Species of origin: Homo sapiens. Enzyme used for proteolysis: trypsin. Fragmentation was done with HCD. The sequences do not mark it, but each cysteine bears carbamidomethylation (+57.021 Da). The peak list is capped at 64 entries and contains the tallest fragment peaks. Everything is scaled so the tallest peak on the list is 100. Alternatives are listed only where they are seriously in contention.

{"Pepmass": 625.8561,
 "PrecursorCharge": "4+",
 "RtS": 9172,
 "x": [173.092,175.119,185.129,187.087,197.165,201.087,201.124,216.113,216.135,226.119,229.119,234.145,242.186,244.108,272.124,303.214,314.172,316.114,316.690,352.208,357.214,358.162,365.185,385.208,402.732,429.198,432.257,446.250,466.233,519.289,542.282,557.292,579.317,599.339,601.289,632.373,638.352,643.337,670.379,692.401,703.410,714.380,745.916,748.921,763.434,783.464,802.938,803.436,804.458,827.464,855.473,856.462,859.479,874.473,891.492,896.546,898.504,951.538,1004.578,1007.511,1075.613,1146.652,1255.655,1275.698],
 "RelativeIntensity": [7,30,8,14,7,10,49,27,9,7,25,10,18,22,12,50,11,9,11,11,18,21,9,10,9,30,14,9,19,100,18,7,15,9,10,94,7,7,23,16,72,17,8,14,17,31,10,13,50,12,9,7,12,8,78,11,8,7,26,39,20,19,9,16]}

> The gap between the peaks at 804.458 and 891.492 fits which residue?
The spacing of 87.034 matches serine (S), whose residue mass is 87.032.

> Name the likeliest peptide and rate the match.
LKDLEALLNSKEAALSTALSEKR [very high, 99%]

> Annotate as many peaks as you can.
int(TA)	173.092
y_1+	175.119
int(AL)	185.129
int(EA)	201.087
int(LS)	201.124
int(SK)	216.135
int(DL)	229.119
b_2+	242.186
int(EAA)	272.124
y_2+	303.214
int(LEA)	314.172
y_5++	316.690
y_6++	352.208
b_3+	357.214
int(DLE)	358.162
int(EAAL)	385.208
y_7++	402.732
int(DLEA)	429.198
y_3+	432.257
y_8++	446.250
y_4+	519.289
b_5+	599.339
y_5+	632.373
y_12++	638.352
b_6+	670.379
y_6+	703.410
y_14++	745.916
b_14++	748.921
b_7+	783.464
y_15++	802.938
y_15++ 13C	803.436
y_7+	804.458
y_16++	859.479
y_8-NH3+	874.473
y_8+	891.492
b_8+	896.546
y_18++	951.538
y_9+	1004.578
y_10+	1075.613
y_11+	1146.652
y_12+	1275.698

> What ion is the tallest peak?
m/z 519.289 corresponds to y_4+, i.e. the last 4 residues (SEKR), charge 1+.

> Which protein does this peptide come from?
Prelamin-A/C (LMNA, P02545), residues 134 to 156.

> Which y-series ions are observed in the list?
y1, y2, y3, y4, y5, y6, y7, y8, y9, y10, y11, y12, y14, y15, y16 and y18.